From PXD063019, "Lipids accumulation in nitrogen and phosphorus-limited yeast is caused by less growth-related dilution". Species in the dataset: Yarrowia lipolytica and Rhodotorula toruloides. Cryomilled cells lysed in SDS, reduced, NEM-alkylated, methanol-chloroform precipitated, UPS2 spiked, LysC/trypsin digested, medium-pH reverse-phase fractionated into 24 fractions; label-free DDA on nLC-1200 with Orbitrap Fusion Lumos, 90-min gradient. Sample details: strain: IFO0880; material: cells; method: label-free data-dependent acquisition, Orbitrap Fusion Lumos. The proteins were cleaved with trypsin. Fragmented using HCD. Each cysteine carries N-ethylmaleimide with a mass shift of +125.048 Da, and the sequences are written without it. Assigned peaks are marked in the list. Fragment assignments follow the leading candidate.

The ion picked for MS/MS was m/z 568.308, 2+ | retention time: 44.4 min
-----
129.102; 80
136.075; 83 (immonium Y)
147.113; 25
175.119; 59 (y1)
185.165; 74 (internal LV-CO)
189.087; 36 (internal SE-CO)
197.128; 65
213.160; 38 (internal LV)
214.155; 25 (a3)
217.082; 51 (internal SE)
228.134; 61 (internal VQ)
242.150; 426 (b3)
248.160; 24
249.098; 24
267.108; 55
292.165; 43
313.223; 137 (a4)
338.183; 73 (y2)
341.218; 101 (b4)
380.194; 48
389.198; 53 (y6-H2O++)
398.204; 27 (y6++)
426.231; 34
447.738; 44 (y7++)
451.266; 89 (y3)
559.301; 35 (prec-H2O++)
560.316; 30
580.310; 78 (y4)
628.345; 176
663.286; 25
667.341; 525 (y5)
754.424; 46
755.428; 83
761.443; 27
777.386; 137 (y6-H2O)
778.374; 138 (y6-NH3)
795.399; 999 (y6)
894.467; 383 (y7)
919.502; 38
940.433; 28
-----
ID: AGLVQSEIYR (near certain)
Mods: none | Formula: C50H82N14O16 | Intensity explained: 81% | Observed mass: 1134.601 Da